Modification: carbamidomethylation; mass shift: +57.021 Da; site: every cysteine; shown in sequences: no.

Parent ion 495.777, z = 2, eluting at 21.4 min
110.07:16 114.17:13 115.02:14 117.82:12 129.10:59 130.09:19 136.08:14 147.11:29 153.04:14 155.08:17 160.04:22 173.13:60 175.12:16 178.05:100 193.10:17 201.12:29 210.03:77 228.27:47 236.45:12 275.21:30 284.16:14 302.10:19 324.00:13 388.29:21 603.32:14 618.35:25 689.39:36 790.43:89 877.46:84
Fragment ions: y1 +K 147.11; y2 +K 275.21; y3 +I 388.29; y5 +N[Deamidated]D 618.35; y6 +A 689.39; y7 +T 790.43; y8 +S 877.46; b2 +LS 201.12; y1-H2O 129.10; y1-NH3 130.09; b3-H2O 284.16; a2 173.13; internal AN[Deamidated]D 302.10
Candidate: LSTAN[Deamidated]DIKK
Probability correct: 95%
Elemental formula: C42H75N11O16
Calculated mass: 989.5393 Da
Intensity explained: 55%
Precursor neutral mass: 989.539 Da

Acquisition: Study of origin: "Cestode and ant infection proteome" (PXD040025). The sample under study is from Temnothorax nylanderi. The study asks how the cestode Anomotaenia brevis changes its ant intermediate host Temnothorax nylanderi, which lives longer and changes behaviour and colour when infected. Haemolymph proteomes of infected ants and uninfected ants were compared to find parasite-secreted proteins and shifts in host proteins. For digestion, trypsin was used. Recorded with HCD fragmentation (instrument: Q Exactive HF).